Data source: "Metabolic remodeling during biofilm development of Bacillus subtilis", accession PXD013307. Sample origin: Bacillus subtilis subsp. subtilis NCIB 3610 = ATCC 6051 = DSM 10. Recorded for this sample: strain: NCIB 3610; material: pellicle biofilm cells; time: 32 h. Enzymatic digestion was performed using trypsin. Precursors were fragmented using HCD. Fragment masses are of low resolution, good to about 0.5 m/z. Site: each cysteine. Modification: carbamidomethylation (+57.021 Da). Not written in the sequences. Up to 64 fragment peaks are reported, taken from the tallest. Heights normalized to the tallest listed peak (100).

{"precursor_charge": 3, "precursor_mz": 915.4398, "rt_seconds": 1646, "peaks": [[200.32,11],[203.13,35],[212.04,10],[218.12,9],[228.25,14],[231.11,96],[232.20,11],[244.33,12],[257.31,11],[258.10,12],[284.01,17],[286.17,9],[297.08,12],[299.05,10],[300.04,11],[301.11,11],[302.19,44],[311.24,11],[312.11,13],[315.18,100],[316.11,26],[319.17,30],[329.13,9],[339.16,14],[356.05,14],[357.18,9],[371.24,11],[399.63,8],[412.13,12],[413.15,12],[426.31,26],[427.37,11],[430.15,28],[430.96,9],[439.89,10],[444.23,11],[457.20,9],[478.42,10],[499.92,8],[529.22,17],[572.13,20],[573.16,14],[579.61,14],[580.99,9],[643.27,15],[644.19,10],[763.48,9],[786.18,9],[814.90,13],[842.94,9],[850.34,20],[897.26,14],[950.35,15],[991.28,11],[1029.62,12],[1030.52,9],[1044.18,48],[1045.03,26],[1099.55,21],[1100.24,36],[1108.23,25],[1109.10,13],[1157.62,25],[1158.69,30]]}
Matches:
  TEAQVQSTAEAGQDVAKEEQAQEPAK as its M+1 isotope (prob. 90%)
Modifications: none | Formula: C112H183N33O47 | Share of listed intensity explained: 47% | Backbone bonds with an ion: 12 of 25 | Neutral mass: 2743.298 Da (M+1 peak)
Matched peaks: a2 203.13, y2 218.12, b2 231.11, b3 302.19, y3 315.18, b4-H2O 412.13, b4-NH3 413.15, b4 430.15, b4+i 430.96, y4 444.23, b5 529.22, y5 572.13, y6 643.27, y14^2 786.18, y15^2 or y23^3 814.90, y16^2 850.34, y20^2 1044.18, y21^2 1108.23, y10 or y22^2 1157.62